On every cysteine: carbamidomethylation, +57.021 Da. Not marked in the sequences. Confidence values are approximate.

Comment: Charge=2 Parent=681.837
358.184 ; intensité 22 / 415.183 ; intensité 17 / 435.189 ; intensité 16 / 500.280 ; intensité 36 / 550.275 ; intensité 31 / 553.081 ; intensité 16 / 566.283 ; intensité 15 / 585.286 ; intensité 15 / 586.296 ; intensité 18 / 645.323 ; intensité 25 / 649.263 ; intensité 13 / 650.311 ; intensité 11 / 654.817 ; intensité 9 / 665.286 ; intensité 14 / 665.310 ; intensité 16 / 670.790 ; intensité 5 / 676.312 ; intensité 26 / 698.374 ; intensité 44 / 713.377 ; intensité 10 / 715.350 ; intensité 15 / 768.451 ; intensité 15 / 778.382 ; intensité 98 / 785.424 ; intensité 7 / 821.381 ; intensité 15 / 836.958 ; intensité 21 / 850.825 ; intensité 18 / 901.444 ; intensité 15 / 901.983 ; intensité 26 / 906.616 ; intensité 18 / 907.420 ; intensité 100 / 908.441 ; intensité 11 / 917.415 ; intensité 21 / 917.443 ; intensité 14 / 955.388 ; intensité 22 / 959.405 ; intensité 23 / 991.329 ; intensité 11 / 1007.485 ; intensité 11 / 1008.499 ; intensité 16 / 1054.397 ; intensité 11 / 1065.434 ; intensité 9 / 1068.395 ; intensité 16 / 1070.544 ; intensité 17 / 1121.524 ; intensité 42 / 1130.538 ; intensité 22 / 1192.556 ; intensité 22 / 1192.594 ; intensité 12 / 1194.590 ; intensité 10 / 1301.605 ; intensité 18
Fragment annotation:
550.275	y4
665.310	y5 +D
778.382	y6 +I
907.420	y7 +E
1121.524	y9 +DV
1192.556	y10 +A
585.286	b6
698.374	b7 +I
415.183	ADVE internal
Possible peptides:
#1 AVADVEIDFNNR (99%)
Theoretical neutral mass: 1361.6575 Da
Bonds covered: 6 of 11
Protein's organism: Chlamydomonas reinhardtii
Measured neutral mass: 1361.659 Da

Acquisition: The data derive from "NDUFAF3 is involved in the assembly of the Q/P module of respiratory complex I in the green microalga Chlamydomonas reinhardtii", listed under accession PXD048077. The material is from Chlamydomonas reinhardtii. Conditions of this sample: material: purified mitochondria; extract: immunoprecipitation eluate. Proteins were digested with trypsin. Spectra from Q Exactive.